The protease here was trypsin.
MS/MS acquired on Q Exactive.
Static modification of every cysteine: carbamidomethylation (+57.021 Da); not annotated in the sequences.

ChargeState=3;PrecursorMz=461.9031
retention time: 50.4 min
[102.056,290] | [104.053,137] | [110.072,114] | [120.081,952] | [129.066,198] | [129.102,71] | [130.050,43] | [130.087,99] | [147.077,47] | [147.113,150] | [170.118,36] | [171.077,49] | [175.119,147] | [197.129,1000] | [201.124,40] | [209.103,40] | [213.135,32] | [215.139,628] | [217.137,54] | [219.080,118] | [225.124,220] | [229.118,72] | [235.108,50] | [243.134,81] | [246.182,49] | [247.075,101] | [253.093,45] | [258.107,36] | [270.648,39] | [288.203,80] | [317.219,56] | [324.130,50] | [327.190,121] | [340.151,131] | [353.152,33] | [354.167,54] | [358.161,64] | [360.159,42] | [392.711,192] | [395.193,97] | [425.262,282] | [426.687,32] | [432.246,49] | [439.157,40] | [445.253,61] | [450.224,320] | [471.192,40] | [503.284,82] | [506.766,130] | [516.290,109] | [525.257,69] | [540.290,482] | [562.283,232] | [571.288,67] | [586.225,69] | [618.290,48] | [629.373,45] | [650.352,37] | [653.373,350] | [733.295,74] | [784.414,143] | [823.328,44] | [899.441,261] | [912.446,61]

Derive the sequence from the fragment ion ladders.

Converting the precursor at m/z 461.9031 (3+) to neutral mass gives 1382.687 Da.

y ions read from the C-terminal end; the starting point is water plus a proton (19.018):
y1 175.119: +156.101 = R
y2 288.203: +113.084 = L/I
y3 425.262: +137.059 = H
y4 540.290: +115.028 = D
y5 653.373: +113.083 = L/I
y6 784.414: +131.041 = M
y7 899.441: +115.027 = D
The gap from the last y ion to the whole peptide (MH+) is 484.25, which corresponds to a gap that this step does not resolve

Partial sequence: (484.25 Da)DMLDHLR. Each L may be isoleucine.

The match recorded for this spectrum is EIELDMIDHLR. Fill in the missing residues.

EIEL weighs 484.253, for the gap of 484.25.
Its calculated mass is 1382.686 Da, and the precursor gives 1382.687.

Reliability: 0.99
Peak assignments: 215.139 = a2 | 540.290 = y4 | 653.373 = y5 | 450.224 = y7++ | 102.056 = a1 | 425.262 = y3 | 899.441 = y7 | 562.283 = y9-H2O++ | 225.124 = b2-H2O | 392.711 = y6++ | 175.119 = y1 | 784.414 = y6 | 104.053 = imm M | 340.151 = internal ELD-H2O | 506.766 = y8++ | 327.190 = y5++ | 219.080 = internal DM-CO | 110.072 = imm H | 247.075 = internal DM | 243.134 = b2 | 288.203 = y2 | 229.118 = internal LD | 571.288 = y9++ | 358.161 = internal ELD | 354.167 = b3-H2O | 253.093 = internal DH | 360.159 = internal LDM | 201.124 = internal LD-CO | 270.648 = y4++ | 213.135 = y3++
Looks chimeric with: FDAHDFFADAVK/3 at m/z 461.55, with 147.113 = y1 | 246.182 = y2 | 317.219 = y3 | 432.246 = y4 | 471.192 = b4 | 503.284 = y5 | 586.225 = b5 | 650.352 = y6 | 733.295 = b6 | 912.446 = y8